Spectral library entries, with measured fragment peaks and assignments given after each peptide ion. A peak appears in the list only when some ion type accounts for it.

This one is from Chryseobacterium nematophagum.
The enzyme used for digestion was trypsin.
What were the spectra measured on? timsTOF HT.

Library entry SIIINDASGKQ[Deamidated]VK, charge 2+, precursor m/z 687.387
314.207 163 b3
343.162 17 internal IND
357.213 38 y3-18
375.225 18 y3
399.297 20 a4
427.293 47 b4
456.245 28 internal IIND
503.319 24 y4
522.269 15 y10-17^2
541.336 14 b5
560.342 82 y5
647.375 165 y6
656.365 20 b6
678.379 34 precursor-18^2
718.410 238 y7
815.420 36 y8-18
833.437 314 y8
930.452 85 y9-17
947.479 999 y9
1043.538 71 y10-17
1060.565 860 y10
1128.588 54 b11
1173.651 709 y11
1227.661 34 b12
1373.769 841 precursor
Confidence: almost certain

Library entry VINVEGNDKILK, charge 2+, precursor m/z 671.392
327.203 98 b3
343.162 52 internal NVE
355.269 26 y3-18
398.278 102 a4
426.278 97 b4
485.262 36 b9^2
501.370 26 y4
556.799 30 y10-17^2
613.346 41 y11-17^2
616.396 29 y5
730.449 44 y6
787.463 310 y7
898.494 166 y8-18
916.510 674 y8
969.492 52 b9
1015.581 345 y9
1082.570 31 b10
1111.605 168 y10-18
1112.586 77 y10-17
1129.626 999 y10
1195.669 123 b11
1242.715 247 y11
1341.776 599 precursor
Confidence: almost certain

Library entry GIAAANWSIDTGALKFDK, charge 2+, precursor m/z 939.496
313.186 41 b4
384.225 50 b5
409.203 29 y3
481.249 15 b6-17
537.305 39 y4
650.384 11 y5
667.318 42 b7-17
684.343 31 b7
778.450 12 y7
854.446 49 y16^2
866.462 14 b9-18
879.489 59 y8
930.986 64 precursor-17^2
994.522 31 y9
999.484 12 b10
1194.635 68 y11
1380.731 43 y12
1494.762 53 y13
1565.801 22 y14
1636.828 44 y15
1877.981 999 precursor
Confidence: almost certain